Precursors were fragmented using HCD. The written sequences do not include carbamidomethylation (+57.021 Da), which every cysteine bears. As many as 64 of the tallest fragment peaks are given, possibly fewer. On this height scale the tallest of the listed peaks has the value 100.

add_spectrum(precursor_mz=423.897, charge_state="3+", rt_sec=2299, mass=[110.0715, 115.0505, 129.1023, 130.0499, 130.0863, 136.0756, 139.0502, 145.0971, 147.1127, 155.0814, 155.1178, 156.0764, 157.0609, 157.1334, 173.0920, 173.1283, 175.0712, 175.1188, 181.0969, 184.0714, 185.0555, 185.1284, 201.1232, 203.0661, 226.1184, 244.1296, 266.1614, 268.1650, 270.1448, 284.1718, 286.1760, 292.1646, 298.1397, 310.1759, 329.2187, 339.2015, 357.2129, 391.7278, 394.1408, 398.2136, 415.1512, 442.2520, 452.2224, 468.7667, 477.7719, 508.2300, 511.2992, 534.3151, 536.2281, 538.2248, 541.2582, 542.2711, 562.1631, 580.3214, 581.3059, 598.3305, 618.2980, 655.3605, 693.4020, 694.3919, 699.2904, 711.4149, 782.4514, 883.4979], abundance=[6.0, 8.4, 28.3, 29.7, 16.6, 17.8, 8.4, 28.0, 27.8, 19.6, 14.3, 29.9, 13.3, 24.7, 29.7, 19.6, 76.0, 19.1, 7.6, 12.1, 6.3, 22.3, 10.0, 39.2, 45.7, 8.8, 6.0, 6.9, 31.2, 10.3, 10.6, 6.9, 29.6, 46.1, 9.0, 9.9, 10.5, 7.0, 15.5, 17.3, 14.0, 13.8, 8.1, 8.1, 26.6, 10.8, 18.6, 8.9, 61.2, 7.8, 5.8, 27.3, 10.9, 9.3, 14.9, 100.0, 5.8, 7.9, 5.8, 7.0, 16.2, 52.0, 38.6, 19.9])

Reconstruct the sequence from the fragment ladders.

The precursor ion at m/z 423.897 carries charge 3+, so its neutral mass is 1268.669 Da.

Stepping through the y ions from the C-terminus, beginning from water plus a proton (19.018):
y1 147.1127: +128.0949 = K
y2 284.1718: +137.0591 = H
y3 398.2136: +114.0418 = N
y4 511.2992: +113.0856 = L/I
y5 598.3305: +87.0313 = S
y6 711.4149: +113.0844 = L/I
y7 782.4514: +71.0365 = A
y8 883.4979: +101.0465 = T
Intact peptide (MH+) less the final y ion: 386.18 = residues left unassigned

Reading, N- to C-terminus: [gap 386.18]TALSLNHK (unresolved stretches are given as masses). L stands for leucine or isoleucine, which have the same mass.

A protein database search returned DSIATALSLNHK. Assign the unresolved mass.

The gap of 386.18 is DSIA, calculated 386.180.
Calculated mass 1268.672 Da; observed 1268.669 Da.

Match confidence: confident
Peak labels: 147.1127 y1 +K, 284.1718 y2 +H, 398.2136 y3 +N, 511.2992 y4 +L, 598.3305 y5 +S, 711.4149 y6 +L, 782.4514 y7 +A, 391.7278 y7 2+, 883.4979 y8 +T, 442.2520 y8 2+, 477.7719 y9 2+ +A, 534.3151 y10 2+ +I, 203.0661 b2 +DS, 129.1023 y1-H2O, 130.0863 y1-NH3, 266.1614 y2-H2O, 580.3214 y5-H2O, 581.3059 y5-NH3, 693.4020 y6-H2O, 694.3919 y6-NH3, 468.7667 y9-H2O 2+, 185.0555 b2-H2O, 298.1397 b3-H2O, 541.2582 b6-H2O, 175.0712 a2, 145.0971 internal AT-CO, 155.0814 internal AT-H2O, 157.1334 internal IA-CO, 173.0920 internal AT, 173.1283 internal SI-CO, 185.1284 internal IA, 201.1232 internal SI, 226.1184 internal ATA-H2O, 244.1296 internal ATA, 268.1650 internal IAT-H2O, 286.1760 internal IAT, 357.2129 internal IATA, 452.2224 internal SLNH, 110.0715 imm(H)